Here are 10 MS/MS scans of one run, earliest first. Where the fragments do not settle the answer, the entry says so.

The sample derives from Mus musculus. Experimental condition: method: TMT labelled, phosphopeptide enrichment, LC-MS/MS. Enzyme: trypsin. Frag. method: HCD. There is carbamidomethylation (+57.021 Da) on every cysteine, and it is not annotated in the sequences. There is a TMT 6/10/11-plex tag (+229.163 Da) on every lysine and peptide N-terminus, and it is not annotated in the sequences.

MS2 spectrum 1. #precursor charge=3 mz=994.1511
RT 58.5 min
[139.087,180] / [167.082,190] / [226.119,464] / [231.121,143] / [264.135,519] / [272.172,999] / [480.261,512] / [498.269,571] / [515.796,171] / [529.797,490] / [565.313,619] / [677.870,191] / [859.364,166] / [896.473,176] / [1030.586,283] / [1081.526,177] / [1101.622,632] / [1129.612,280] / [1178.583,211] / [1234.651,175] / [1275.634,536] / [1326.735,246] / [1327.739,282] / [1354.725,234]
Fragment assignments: 272.172 [y2 +PR], 498.269 [y4 +PE], 1081.526 [y10], 1178.583 [y11 +P], 1275.634 [y12 +P], 480.261 [b8++], 529.797 [b9++ +V], 1129.612 [b10 +A], 565.313 [b10++], 1354.725 [b12 +PQ], 677.870 [b12++], 1101.622 [a10], 1326.735 [a12], 226.119 [PQ internal], 1327.739 [a12 isotope]
Interpretation: RSPASSGSVAPQPSS(ph)PPSPAQAEPEPR (0.80); RSPASSGSVAPQPS(ph)SPPSPAQAEPEPR (0.10)

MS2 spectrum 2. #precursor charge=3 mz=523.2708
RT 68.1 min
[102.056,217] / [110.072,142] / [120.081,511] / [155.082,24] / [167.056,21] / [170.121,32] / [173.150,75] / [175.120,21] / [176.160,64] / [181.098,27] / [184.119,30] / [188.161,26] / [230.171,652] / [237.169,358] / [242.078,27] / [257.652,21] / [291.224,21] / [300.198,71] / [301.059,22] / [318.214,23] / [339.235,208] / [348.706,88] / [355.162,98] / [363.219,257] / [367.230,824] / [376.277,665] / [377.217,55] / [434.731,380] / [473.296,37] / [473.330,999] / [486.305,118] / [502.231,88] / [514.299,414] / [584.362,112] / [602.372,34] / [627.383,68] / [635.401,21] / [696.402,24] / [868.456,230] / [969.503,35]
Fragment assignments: 376.277 [y1 +K], 473.330 [y2 +P], 237.169 [y2++], 602.372 [y3 +E], 367.230 [b1 +H], 184.119 [b1++], 514.299 [b2 +F], 257.652 [b2++], 627.383 [b3 +I], 584.362 [y3-H2O], 696.402 [b4-H3PO4], 348.706 [b4-H3PO4++], 377.217 [b5-H3PO4++], 868.456 [b6-H3PO4], 434.731 [b6-H3PO4++], 339.235 [a1], 486.305 [a2], 102.056 [imm. E], 110.072 [imm. H], 120.081 [imm. F], 230.171 [intact tag]
Interpretation: HFIS(ph)GDEPK (0.99)

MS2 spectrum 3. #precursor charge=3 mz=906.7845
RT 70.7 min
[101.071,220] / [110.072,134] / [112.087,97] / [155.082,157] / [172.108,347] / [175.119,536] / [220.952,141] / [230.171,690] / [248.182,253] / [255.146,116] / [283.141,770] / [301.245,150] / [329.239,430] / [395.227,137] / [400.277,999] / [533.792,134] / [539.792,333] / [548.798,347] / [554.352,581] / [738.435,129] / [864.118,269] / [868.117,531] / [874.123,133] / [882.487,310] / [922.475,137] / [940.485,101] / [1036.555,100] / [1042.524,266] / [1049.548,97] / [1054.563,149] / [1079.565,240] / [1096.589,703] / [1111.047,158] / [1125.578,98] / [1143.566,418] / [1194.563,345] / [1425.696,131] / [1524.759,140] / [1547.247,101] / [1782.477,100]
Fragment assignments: 175.119 [y1 +R], 1194.563 [y11], 329.239 [b1 +V], 400.277 [b2 +A], 554.352 [b4 +PG], 738.435 [b6 +PS], 882.487 [b8 +SG], 1042.524 [b9 +C], 1143.566 [b10 +T], 1425.696 [b13 +PGQ], 1524.759 [b14 +V], 1096.589 [y11-H3PO4], 548.798 [y11-H3PO4++], 1111.047 [y23-H3PO4++], 301.245 [a1], 874.123 [p-H3PO4+++], 155.082 [PG internal], 283.141 [PGQ internal], 101.071 [imm. Q], 112.087 [imm. R-NH3], 230.171 [intact tag]
Interpretation: VAPGPSSGCTPGQVPGSSALSS(ph)PRR (0.35); VAPGPSSGCTPGQVPGSSALS(ph)SPRR (0.20); VAPGPSSGCTPGQVPGSS(ph)ALSSPRR (0.15); VAPGPSSGCTPGQVPGS(ph)SALSSPRR (0.15)

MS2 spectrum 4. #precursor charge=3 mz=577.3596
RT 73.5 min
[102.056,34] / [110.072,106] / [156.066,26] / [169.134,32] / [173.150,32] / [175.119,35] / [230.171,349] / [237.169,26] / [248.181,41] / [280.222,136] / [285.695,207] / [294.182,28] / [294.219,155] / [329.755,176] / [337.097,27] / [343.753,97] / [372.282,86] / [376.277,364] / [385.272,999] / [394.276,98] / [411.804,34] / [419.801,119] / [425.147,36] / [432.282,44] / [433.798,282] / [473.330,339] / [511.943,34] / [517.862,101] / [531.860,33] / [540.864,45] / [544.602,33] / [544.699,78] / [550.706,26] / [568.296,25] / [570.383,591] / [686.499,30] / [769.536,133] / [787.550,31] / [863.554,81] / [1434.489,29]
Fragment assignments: 376.277 [y1 +K], 473.330 [y2 +P], 237.169 [y2++], 570.383 [y3 +P], 285.695 [y3++], 863.554 [y6 +PPV], 432.282 [y6++], 294.219 [b1++ +K], 686.499 [b2 +V], 343.753 [b2++], 769.536 [b3-H3PO4], 385.272 [b3-H3PO4++], 433.798 [b4-H3PO4++], 531.860 [b6-H3PO4++], 544.699 [p-H3PO4+++], 294.182 [PPV internal], 230.171 [intact tag]
Interpretation: KVT(ph)PPVPPK (0.99)

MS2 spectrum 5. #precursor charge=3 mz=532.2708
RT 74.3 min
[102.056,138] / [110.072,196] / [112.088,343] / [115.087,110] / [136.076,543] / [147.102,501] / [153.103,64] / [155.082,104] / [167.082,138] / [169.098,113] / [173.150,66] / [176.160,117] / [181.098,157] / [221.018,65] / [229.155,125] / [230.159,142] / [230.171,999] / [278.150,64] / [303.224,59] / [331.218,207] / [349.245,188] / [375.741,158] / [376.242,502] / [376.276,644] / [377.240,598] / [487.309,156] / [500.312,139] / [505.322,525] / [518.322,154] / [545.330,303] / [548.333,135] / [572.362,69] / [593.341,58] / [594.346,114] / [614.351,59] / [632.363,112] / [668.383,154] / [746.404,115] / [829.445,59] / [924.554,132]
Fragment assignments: 376.276 [y1 +K], 505.322 [y2 +E], 668.383 [y3 +Y], 377.240 [b1 +F], 545.330 [b3 +PA], 632.363 [b4 +S], 746.404 [b5 +N], 487.309 [y2-H2O], 614.351 [b4-H2O], 829.445 [b6-H3PO4], 349.245 [a1], 169.098 [PA internal], 102.056 [imm. E], 136.076 [imm. Y], 230.171 [intact tag]
Interpretation: FPASNT(ph)YEK (0.98)

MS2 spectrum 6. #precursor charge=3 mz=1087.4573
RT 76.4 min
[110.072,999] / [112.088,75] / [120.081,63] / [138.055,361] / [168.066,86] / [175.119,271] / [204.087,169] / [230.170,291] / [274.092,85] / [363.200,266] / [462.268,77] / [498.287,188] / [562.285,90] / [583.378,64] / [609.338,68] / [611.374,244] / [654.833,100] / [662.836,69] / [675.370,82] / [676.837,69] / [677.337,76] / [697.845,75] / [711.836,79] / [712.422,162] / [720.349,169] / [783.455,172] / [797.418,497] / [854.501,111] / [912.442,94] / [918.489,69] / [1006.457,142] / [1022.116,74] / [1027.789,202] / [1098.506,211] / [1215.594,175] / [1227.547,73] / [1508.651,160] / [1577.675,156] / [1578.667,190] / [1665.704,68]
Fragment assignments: 175.119 [y1 +R], 363.200 [y3 +TS], 462.268 [y4 +V], 609.338 [y5 +F], 797.418 [y7 +ST], 912.442 [y8 +D], 1098.506 [y10 +GE], 1227.547 [y11 +E], 562.285 [b4], 675.370 [b5 +I], 918.489 [b8 +TAA], 498.287 [b4-CH4SO], 611.374 [b5-CH4SO], 712.422 [b6-CH4SO], 783.455 [b7-CH4SO], 1215.594 [b11-CH4SO], 110.072 [imm. H], 112.088 [imm. R-NH3], 120.081 [imm. F], 230.170 [intact tag]
Interpretation: M(ox)GGAITAASCNHSS(ph)SM(ox)EEGEDSTFVTSR (0.25); M(ox)GGAITAASCNHS(ph)SSM(ox)EEGEDSTFVTSR (0.25); M(ox)GGAITAASCNHSSS(ph)M(ox)EEGEDSTFVTSR (0.20); M(ox)GGAITAAS(ph)CNHSSSM(ox)EEGEDSTFVTSR (0.15)

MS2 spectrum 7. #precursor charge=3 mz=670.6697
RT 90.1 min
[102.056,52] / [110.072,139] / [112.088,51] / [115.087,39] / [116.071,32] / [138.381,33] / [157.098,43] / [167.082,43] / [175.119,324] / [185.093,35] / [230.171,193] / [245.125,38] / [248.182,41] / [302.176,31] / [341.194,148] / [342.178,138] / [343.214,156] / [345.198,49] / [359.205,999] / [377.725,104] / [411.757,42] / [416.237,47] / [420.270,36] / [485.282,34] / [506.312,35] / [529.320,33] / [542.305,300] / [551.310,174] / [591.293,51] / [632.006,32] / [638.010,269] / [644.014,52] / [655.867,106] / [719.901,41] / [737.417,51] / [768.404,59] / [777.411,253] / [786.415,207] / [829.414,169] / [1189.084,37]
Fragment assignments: 175.119 [y1 +R], 359.205 [y3 +PS], 829.414 [y7], 345.198 [b1 +D], 416.237 [b2 +A], 529.320 [b3 +L], 343.214 [b4++ +R], 591.293 [b8++], 245.125 [y2-NH3], 341.194 [y3-H2O], 342.178 [y3-NH3], 377.725 [b5-H3PO4++], 542.305 [b8-H3PO4++], 655.867 [b10-H3PO4++], 719.901 [b11-H3PO4++], 777.411 [b12-H3PO4++], 638.010 [p-H3PO4+++], 157.098 [PS-CO internal], 167.082 [PS-H2O internal], 185.093 [PS internal], 112.088 [imm. R-NH3], 230.171 [intact tag]
Interpretation: DALRS(ph)LTDLNQDPSR (0.90); DALRSLT(ph)DLNQDPSR (0.05)

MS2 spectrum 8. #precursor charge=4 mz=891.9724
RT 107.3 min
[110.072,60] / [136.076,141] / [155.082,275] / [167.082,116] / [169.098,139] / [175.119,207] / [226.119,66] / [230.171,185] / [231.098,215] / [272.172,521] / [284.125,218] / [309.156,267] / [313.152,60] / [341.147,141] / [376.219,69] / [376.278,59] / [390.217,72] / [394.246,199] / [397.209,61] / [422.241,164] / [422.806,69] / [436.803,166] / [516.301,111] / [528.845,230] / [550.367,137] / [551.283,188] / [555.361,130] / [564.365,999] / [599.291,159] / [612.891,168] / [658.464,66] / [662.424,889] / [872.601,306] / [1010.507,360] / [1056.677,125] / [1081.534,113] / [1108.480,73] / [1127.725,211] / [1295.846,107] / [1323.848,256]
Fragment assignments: 175.119 [y1 +R], 272.172 [y2 +P], 1108.480 [y12], 658.464 [b2 +KA], 872.601 [b4 +TL], 436.803 [b4++], 1056.677 [b6 +PS], 528.845 [b6++], 1127.725 [b7 +A], 564.365 [b7++], 612.891 [b8++ +P], 1323.848 [b9 +V], 662.424 [b9++], 599.291 [y7-H3PO4], 1010.507 [y12-H3PO4], 1081.534 [y13-H3PO4], 555.361 [b7-H2O++], 1295.846 [a9], 155.082 [PG internal], 169.098 [AP internal], 226.119 [AGP internal], 231.098 [ET internal], 284.125 [PAD internal], 309.156 [PGPG internal], 313.152 [APSG internal], 341.147 [GPAD internal], 397.209 [PGLE internal], 422.241 [PGPGL internal], 551.283 [PGPGLE internal], 230.171 [intact tag]
Interpretation: KATLPSAPVPGPGLETAGPADAPSGAVSGGGS(ph)PR (0.80); KATLPSAPVPGPGLETAGPADAPSGAVS(ph)GGGSPR (0.10)

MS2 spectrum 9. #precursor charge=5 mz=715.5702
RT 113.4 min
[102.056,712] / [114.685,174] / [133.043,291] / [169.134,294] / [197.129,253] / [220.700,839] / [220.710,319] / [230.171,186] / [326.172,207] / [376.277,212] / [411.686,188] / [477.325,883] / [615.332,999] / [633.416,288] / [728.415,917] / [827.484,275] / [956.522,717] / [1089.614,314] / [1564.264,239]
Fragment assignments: 376.277 [y1 +K], 477.325 [y2 +T], 633.416 [y4 +GV], 1089.614 [y9], 615.332 [b3 +QQE], 728.415 [b4 +L], 827.484 [b5 +V], 956.522 [b6 +E], 169.134 [PV-CO internal], 197.129 [PV internal], 326.172 [VEP internal], 102.056 [imm. E], 133.043 [imm. C(cam)], 230.171 [intact tag]
Interpretation: QQELVEPAQS(ph)PQELPVEICPSGSQGVTK (0.90)

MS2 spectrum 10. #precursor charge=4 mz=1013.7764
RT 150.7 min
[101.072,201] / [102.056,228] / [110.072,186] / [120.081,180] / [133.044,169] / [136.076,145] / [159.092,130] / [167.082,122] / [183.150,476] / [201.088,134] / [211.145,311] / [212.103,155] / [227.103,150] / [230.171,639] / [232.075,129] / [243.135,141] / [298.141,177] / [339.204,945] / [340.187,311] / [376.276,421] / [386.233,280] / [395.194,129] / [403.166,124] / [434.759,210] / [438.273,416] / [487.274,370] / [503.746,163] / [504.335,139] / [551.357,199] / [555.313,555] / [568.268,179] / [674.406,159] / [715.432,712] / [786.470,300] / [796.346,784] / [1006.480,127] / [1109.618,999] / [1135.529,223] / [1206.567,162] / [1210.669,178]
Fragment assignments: 376.276 [y1 +K], 504.335 [y2 +Q], 715.432 [y4 +PN], 786.470 [y5 +A], 1109.618 [y8 +PPE], 555.313 [y8++], 1210.669 [y9 +T], 796.346 [b5], 1006.480 [b7 +PL], 1135.529 [b8 +E], 1206.567 [b9 +A], 487.274 [b3-H3PO4], 183.150 [PL-CO internal], 201.088 [EA internal], 211.145 [PL internal], 212.103 [PN internal], 227.103 [PE internal], 232.075 [AC internal], 243.135 [LE internal], 298.141 [PEA internal], 339.204 [PLQ internal], 340.187 [PLE internal], 395.194 [PPEA internal], 403.166 [CLE internal], 438.273 [PLQV internal], 551.357 [PLQVI internal], 101.072 [imm. Q], 102.056 [imm. E], 133.044 [imm. C(cam)], 230.171 [intact tag]
Interpretation: STS(ph)PNPLEACLEAEEAGLPLQVILTPPEAPNQK (0.70); ST(ph)SPNPLEACLEAEEAGLPLQVILTPPEAPNQK (0.15)